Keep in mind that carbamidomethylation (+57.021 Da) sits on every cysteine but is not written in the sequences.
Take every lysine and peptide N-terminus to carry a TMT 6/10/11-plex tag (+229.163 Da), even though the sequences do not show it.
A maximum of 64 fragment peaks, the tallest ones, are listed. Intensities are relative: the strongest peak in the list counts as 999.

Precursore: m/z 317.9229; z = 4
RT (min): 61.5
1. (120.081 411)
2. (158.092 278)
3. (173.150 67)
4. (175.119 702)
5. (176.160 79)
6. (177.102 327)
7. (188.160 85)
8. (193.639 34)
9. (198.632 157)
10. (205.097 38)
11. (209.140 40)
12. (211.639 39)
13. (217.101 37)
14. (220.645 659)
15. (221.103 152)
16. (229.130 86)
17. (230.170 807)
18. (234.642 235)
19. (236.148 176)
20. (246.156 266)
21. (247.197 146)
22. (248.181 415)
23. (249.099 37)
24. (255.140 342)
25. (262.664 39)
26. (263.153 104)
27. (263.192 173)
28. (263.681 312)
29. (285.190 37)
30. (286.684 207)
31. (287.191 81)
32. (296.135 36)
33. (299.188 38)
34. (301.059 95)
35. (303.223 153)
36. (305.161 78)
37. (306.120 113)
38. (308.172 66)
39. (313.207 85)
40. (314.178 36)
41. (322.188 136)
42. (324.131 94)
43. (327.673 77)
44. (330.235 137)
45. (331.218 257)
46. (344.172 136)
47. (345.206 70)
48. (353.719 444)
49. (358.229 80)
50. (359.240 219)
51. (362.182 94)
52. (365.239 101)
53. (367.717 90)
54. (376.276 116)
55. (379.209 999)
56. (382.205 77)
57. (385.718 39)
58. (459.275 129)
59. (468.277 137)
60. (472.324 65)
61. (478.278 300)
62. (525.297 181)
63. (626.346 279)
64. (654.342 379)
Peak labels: 175.119 (y1 +R) | 322.188 (y2 +F) | 379.209 (y3 +G) | 478.278 (y4 +V) | 308.172 (y5^2 +H) | 331.218 (b1 +T) | 468.277 (b2 +H) | 234.642 (b2^2) | 525.297 (b3 +G) | 263.153 (b3^2) | 654.342 (b4 +E) | 327.673 (b4^2) | 158.092 (y1-NH3) | 305.161 (y2-NH3) | 362.182 (y3-NH3) | 303.223 (a1) | 626.346 (a4) | 306.120 (internal-HGE-H2O) | 324.131 (internal-HGE) | 120.081 (Imm-F) | 230.170 (intact tag)
Proposed peptides:
1. THGEHVGFR (99%)
Mods: only the fixed ones
Elemental formula: C53[13C]4H86N17[15N]O15
Backbone bonds with an ion: 8 of 8
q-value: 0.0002
Order not fixed by the main ion series: none

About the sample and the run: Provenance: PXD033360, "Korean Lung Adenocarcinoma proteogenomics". The sample comes from Homo sapiens. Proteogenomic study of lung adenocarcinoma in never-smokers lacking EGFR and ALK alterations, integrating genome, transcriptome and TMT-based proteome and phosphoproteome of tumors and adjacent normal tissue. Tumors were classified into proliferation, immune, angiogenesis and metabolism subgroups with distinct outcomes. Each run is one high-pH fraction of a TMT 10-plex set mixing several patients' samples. Conditions of this sample: material: lung tissue; clinical group: never-smoker lung adenocarcinoma without EGFR or ALK alteration; extract: tryptic peptides, high-pH reversed-phase fraction, global proteome; fraction: 4. Proteolysis was carried out with trypsin. How were the spectra acquired? On Q Exactive, using HCD.